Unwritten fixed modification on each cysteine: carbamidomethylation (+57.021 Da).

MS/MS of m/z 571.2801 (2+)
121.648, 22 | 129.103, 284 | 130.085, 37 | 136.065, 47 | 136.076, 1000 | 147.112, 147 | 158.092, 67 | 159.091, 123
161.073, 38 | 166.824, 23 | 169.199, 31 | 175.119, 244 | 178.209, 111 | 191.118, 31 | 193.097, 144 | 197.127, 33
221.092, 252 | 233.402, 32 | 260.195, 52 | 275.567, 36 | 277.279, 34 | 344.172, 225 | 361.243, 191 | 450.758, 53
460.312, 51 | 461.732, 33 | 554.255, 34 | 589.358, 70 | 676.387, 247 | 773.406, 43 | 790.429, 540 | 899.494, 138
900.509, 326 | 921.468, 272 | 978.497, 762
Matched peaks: imm. Y 136.076, y9 978.497, y7 790.429, y1-H2O 129.103, y8 921.468, b2 221.092, y6 676.387, y3 361.243, y1 147.112, a2 193.097, y5 589.358, y2 260.195, y4 460.312, y7-NH3 773.406, y1-NH3 130.085
Likeliest peptide: YGMNSEVTIK, probability 99%
Precursor mass error: -2.5 ppm | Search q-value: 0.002 | Measured neutral mass: 1140.546 Da | Residues the ladder does not order: none

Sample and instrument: Species listed for the study: Spodoptera frugiperda and Trichoplusia ni. Sample conditions: strain: High Five; material: cells; extract: tryptic peptides, high pH reversed-phase prefractionated; method: MaxQuant Andromeda peak list, HCD FTMS. Proteolytic enzyme: trypsin. These are deconvoluted peaks, so an ion of higher charge, the precursor included, can appear at its 1+ m/z.